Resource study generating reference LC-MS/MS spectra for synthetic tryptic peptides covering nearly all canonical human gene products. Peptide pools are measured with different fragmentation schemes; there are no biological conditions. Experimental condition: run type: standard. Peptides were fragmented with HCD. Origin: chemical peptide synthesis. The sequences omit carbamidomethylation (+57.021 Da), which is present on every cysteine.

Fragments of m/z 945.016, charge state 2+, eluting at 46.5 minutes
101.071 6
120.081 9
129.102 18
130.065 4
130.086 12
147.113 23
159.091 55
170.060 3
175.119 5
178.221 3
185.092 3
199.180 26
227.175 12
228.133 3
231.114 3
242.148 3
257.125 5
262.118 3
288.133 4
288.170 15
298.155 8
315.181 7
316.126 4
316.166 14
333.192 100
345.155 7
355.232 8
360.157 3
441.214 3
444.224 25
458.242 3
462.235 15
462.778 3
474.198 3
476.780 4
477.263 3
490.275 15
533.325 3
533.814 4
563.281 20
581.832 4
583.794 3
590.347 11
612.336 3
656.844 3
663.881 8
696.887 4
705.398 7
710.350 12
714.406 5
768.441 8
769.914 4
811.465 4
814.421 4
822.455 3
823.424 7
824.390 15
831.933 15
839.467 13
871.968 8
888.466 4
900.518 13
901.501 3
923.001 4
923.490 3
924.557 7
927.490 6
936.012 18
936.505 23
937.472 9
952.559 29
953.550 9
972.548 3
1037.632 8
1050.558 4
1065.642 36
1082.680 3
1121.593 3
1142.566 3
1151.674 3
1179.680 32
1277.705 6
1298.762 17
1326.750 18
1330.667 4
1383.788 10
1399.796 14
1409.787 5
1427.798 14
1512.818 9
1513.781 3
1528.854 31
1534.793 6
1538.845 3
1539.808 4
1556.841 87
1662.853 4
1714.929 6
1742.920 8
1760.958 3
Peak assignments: 147.113 [y1], 333.192 [y2], 462.235 [y3], 563.281 [y4], 710.350 [y5], 824.390 [y6], 937.472 [y7], 1050.558 [y8], 1121.593 [y9], 1277.705 [y10], 1534.793 [y12], 1662.853 [y13], 831.933 [y13^2+], 888.466 [y14^2+], 227.175 [b2], 355.232 [b3], 612.336 [b5], 768.441 [b6], 839.467 [b7], 952.559 [b8], 476.780 [b8^2+], 1065.642 [b9], 533.325 [b9^2+], 1179.680 [b10], 590.347 [b10^2+], 1326.750 [b11], 663.881 [b11^2+], 1427.798 [b12], 714.406 [b12^2+], 1556.841 [b13], 1742.920 [b14], 871.968 [b14^2+], 129.102 [y1-H2O], 130.086 [y1-NH3], 315.181 [y2-H2O], 316.166 [y2-NH3], 444.224 [y3-H2O], 823.424 [y13-NH3^2+], 822.455 [b7-NH3], 581.832 [b10-NH3^2+], 1409.787 [b12-H2O], 705.398 [b12-H2O^2+], 1538.845 [b13-H2O], 1539.808 [b13-NH3], 769.914 [b13-H2O^2+], 199.180 [a2], 924.557 [a8], 1298.762 [a11], 1399.796 [a12], 1528.854 [a13], 1714.929 [a14], 936.012 [parent-H2O^2+], 936.505 [parent-NH3^2+], 228.133 [LN internal], 242.148 [IQ internal], 257.125 [QQ internal], 262.118 [NF internal], 288.133 [EW-CO internal], 316.126 [EW internal], 101.071 [Q immonium], 120.081 [F immonium], 159.091 [W immonium]
Best candidate: LIQQERALLNFTEWK
How sure: 99%
Molecular formula: C87H137N23O24 | Matched intensity: 82% | Cleavages seen: 13 of 14 | Precursor neutral mass: 1888.017 Da